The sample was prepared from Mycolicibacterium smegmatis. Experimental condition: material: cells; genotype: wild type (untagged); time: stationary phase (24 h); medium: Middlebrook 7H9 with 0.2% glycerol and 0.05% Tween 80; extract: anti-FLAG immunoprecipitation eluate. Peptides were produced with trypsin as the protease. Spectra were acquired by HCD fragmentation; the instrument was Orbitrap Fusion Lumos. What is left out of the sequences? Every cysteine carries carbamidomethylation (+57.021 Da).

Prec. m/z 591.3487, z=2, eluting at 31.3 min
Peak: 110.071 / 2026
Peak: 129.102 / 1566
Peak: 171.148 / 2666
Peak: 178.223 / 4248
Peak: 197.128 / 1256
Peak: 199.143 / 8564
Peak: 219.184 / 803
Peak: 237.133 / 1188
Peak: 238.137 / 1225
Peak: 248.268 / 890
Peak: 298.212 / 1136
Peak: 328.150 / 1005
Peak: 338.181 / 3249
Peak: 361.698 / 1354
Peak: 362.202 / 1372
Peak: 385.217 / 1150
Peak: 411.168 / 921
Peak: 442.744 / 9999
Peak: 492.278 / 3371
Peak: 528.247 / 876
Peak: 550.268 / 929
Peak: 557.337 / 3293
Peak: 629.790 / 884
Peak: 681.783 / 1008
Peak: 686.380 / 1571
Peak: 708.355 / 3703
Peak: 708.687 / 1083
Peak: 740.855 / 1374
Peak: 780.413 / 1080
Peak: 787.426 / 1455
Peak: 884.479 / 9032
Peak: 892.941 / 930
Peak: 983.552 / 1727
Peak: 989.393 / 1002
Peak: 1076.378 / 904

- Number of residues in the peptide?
  It contains 11 residues.

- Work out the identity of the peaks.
  171.15: a2; 197.13: internal VP; 199.14: b2; 298.21: b3; 328.15: internal PTE; 442.74: y8++; 492.28: y9++; 557.34: y5; 686.38: y6; 787.43: y7; 884.48: y8; 983.55: y9

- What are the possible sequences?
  {"VVVPTEPSVVR": "99%"}

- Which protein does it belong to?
  4,4'-diaponeurosporenoate glycosyltransferase (MSMEI_5803, I7GF76), residues 194 to 204.